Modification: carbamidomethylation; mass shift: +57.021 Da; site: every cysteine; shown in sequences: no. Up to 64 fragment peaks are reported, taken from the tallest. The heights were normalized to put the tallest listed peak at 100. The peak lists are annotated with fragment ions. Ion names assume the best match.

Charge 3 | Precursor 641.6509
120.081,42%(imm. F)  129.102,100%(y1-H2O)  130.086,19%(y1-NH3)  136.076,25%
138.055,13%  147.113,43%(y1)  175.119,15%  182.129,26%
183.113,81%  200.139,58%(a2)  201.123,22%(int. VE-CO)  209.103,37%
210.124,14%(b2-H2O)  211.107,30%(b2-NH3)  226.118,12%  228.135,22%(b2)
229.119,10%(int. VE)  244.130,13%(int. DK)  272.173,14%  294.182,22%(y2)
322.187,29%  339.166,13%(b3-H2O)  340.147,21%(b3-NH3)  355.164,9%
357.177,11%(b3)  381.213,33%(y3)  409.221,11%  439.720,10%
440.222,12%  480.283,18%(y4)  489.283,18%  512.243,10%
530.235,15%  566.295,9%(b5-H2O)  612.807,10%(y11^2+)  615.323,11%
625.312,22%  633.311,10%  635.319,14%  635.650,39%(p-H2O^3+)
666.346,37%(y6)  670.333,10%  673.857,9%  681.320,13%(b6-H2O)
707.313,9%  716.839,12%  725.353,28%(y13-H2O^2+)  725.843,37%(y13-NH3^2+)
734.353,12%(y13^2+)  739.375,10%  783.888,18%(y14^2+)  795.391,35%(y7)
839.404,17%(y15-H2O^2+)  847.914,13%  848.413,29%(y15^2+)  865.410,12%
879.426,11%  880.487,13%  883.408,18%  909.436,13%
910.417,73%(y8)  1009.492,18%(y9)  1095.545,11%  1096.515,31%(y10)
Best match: QVEVQDKSVN(deam)EGEVSFK, probability 0.99
Molecular formula: C82H131N21O32; Monoisotopic mass: 1921.9269 Da; Bonds covered: 13 of 16; Observed mass: 1921.931 Da; Residues whose order the peaks leave open: Q1-V2, Q5-D6, G12-E13

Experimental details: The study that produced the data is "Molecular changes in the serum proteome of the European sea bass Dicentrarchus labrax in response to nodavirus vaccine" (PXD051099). Taxonomy: Dicentrarchus labrax. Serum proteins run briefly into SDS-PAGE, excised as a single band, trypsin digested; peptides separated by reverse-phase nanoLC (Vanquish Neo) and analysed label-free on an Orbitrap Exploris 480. Sample conditions: material: blood serum. Digested with trypsin. Instrument for these spectra: Orbitrap Exploris 480.